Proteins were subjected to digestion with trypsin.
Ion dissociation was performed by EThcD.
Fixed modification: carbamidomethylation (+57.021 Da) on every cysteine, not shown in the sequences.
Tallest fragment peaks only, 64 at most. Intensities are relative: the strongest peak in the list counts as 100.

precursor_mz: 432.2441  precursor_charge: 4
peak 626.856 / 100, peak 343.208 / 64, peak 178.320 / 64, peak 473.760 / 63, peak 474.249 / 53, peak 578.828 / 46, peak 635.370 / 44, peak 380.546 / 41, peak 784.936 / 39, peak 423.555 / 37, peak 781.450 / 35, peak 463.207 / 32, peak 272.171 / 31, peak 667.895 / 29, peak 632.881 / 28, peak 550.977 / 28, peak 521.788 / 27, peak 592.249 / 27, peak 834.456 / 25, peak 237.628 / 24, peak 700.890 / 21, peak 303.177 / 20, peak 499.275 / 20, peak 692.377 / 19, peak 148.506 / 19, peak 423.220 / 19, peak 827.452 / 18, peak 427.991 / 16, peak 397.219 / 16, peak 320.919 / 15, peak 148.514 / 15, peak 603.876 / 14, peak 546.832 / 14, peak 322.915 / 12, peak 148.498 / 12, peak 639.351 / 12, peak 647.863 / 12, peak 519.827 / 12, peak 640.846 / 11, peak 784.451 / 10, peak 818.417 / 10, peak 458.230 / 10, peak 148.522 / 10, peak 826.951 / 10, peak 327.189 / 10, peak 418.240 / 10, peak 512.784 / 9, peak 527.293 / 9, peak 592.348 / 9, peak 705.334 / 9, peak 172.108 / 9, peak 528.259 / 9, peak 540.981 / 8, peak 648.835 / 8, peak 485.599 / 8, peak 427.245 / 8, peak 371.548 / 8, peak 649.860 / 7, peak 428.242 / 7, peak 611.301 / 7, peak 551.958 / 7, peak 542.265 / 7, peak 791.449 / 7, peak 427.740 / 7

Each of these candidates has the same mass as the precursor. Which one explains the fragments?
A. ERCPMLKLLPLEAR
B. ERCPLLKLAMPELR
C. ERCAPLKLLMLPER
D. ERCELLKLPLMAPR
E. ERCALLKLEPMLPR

D, ERCELLKLPLMAPR.

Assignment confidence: secure
What each peak is:
172.108: y3 2+
237.628: y4 2+
272.171: y2
303.177: c2
327.189: z3
343.208: y3
380.546: b9 3+
418.240: b10 3+
427.740: p-H2O 4+
458.230: z4
463.207: c3
473.760: c7 2+
474.249: y4
485.599: b12 3+
512.784: b8-H2O 2+
519.827: y9 2+
521.788: b8 2+
578.828: c9 2+
592.249: c4
626.856: b10 2+
632.881: z11 2+
635.370: c10 2+
692.377: b11 2+
700.890: c11 2+
705.334: c5
781.450: z7
784.936: c13 2+
818.417: c6